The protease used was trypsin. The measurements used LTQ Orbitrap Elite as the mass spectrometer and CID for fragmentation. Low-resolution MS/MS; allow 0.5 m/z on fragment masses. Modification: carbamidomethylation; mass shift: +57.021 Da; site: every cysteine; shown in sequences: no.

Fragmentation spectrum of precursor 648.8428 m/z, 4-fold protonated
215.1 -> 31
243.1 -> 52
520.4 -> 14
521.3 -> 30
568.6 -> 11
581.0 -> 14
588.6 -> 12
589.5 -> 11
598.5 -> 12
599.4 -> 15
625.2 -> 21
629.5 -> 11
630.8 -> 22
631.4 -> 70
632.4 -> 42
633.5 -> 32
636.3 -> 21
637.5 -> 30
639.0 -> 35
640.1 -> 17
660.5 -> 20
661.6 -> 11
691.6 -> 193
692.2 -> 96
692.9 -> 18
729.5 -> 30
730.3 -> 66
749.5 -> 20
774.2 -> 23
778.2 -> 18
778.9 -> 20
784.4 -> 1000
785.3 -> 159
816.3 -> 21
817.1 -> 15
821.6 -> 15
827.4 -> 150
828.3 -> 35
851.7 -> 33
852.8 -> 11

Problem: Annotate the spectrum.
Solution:
ion	m/z
y20 3+	784.4
y18 3+	691.6
y21 3+	827.4
b2	243.1
a2	215.1
b4	521.3
b11 2+	637.5
b13 2+	729.5
y13 2+	774.2
y11 2+	660.5

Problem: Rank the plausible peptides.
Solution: LEYDPNRSANIALVLYKDGERR - 0.99

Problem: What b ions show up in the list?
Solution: b2, b4, b11 and b13.

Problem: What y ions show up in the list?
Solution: y11, y13, y18, y20 and y21.

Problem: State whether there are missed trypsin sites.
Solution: Uncut after R7, K17 and R21; total 3.